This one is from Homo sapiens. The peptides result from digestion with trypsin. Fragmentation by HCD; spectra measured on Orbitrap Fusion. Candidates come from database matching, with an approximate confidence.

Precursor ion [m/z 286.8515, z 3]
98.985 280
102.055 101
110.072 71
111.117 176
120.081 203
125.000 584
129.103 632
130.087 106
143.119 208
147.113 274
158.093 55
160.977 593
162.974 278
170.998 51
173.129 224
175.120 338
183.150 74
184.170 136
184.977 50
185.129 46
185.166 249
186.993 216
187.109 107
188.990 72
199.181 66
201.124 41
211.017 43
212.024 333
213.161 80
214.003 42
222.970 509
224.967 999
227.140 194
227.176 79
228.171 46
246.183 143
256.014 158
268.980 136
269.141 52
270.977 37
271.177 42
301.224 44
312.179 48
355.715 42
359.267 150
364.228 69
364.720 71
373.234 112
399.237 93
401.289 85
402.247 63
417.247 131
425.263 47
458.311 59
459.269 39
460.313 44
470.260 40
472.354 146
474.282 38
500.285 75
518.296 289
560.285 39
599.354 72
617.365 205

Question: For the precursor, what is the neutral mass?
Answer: First m/z − 1.00728, then × 3: 857.533 Da.

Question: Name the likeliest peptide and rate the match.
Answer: LKVTELR
Probability: 0.99

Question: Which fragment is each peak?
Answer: imm(E) = 102.055; y1-17 = 158.093; y1 = 175.120; y2-17 = 271.177; y6-18(2+) = 364.228; y6-17(2+) = 364.720; y6(2+) = 373.234; y3-18 = 399.237; y3 = 417.247; y4-18 = 500.285; y4 = 518.296; y5-18 = 599.354; y5 = 617.365

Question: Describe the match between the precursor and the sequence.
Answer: m/z calculated: 286.8518. Resulting error: -0.9 ppm.